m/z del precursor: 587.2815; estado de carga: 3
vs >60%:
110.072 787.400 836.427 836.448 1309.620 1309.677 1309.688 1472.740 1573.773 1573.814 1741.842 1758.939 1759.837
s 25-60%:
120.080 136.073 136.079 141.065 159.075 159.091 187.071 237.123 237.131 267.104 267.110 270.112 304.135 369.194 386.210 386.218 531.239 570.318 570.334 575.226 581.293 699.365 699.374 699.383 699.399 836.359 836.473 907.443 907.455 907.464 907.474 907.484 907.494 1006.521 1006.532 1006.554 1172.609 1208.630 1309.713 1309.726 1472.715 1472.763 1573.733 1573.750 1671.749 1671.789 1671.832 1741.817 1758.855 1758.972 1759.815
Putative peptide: GETYTCVVAHEALPNR
Confidence: high
Mods: none | Calculated monoisotopic mass: 1758.8359 Da | Precursor error: -7.5 ppm | Explained intensity: 35% | Protein: Immunoglobulin heavy constant mu (IGHM, P01871) | Position in protein: 408-423 | Protein's organism: Homo sapiens | Neutral mass: 1758.823 Da
Peak labels: immonium H (110.072), immonium Y (136.073), a(2) (159.075), b(2) (187.071), b(3)-H2O (270.112), y(3)-NH3 (369.194), y(3) (386.218), b(10)++ (531.239), y(5) (570.334), parent-H2O+++ (581.293), y(6) (699.374), y(14)++ (787.400), y(7) (836.427), y(8) (907.474), y(9) (1006.532), y(11) (1208.630), y(12) (1309.677), y(13) (1472.740), y(14) (1573.773), parent (1759.837)

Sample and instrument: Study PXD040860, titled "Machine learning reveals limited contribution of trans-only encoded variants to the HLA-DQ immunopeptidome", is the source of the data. The sample comes from Homo sapiens. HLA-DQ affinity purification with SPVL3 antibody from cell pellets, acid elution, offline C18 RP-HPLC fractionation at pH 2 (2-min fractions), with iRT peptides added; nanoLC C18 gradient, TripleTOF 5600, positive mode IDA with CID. Sample conditions: run type: fraction series; strain: IHW09072; material: HLA-homozygous B lymphoblastoid cells; medium: RPMI with 15% fetal bovine serum and sodium pyruvate; extract: HLA-DQ-bound peptides (SPVL3 antibody affinity eluate); fraction: RP-HPLC fraction 21. Protease treatment was omitted before the peptides were measured. Analysis was carried out on TripleTOF 5600.